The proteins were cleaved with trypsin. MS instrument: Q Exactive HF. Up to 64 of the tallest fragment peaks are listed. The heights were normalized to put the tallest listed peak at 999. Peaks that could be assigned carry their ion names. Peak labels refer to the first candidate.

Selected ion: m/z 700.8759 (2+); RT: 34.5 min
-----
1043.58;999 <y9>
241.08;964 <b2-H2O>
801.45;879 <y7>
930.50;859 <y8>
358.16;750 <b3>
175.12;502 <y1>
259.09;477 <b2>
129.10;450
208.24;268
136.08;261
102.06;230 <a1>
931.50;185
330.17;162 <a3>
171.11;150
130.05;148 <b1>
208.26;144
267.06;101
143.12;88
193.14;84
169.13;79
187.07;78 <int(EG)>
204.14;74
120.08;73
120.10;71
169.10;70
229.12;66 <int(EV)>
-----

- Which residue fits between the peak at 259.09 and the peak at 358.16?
  That is a gap of 99.07, so it matches valine (V) (residue mass 99.07).

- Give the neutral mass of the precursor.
  Subtract 1.00728 from the m/z and multiply the result by 2: 1399.737 Da.

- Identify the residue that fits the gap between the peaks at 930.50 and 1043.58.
  The spacing comes out at 113.08. That corresponds to leucine or isoleucine (L/I), residue mass 113.08.

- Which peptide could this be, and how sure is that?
  (ac)-SEVIEGNVKIDR
How sure: very strong, 99%
Lower-ranked matches: none

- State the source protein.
  FK506-binding protein 1 (FPR1, P20081), residues 2 to 13.

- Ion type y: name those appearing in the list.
  y1, y7, y8 and y9.